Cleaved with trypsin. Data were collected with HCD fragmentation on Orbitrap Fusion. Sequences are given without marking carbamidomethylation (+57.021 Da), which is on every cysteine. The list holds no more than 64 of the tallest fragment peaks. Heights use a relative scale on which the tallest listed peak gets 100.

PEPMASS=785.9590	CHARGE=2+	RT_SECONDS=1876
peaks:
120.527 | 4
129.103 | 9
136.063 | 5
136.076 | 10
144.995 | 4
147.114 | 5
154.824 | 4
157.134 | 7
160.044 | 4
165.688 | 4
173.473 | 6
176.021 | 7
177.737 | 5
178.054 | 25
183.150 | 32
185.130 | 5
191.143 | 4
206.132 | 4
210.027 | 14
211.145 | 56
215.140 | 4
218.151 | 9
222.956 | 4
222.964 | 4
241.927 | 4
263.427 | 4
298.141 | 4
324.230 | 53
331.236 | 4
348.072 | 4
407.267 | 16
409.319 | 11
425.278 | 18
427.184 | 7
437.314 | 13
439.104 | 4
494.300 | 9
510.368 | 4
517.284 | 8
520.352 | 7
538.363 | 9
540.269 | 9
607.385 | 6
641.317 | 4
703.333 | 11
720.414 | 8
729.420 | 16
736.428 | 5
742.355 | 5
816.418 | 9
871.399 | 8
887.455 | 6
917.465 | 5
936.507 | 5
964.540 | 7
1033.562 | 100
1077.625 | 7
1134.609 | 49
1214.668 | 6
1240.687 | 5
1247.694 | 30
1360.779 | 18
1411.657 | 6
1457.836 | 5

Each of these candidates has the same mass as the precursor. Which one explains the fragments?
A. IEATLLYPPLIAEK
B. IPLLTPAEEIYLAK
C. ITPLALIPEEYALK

Choose B, IPLLTPAEEIYLAK. Series b and y, matched ions: 3 for A, 21 for B and 9 for C.

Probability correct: 99%
Matched peaks:
129.10	y1-H2O
136.08	Imm-Y
147.11	y1
157.13	internal LA-CO
183.15	a2
185.13	internal LA
211.15	b2
215.14	internal LT
218.15	y2
298.14	internal PAE
324.23	b3
331.24	y3
409.32	a4
425.28	internal PLLT
427.18	internal PAEE
437.31	b4
494.30	y4
510.37	a5
517.28	y9²⁺
520.35	b5-H2O
538.36	b5
540.27	internal PAEEI
607.39	y5
703.33	internal PAEEIY
720.41	y13-H2O²⁺
729.42	y13²⁺
736.43	y6
936.51	y8
964.54	b9
1033.56	y9
1077.63	b10
1134.61	y10
1240.69	b11
1247.69	y11
1360.78	y12
1457.84	y13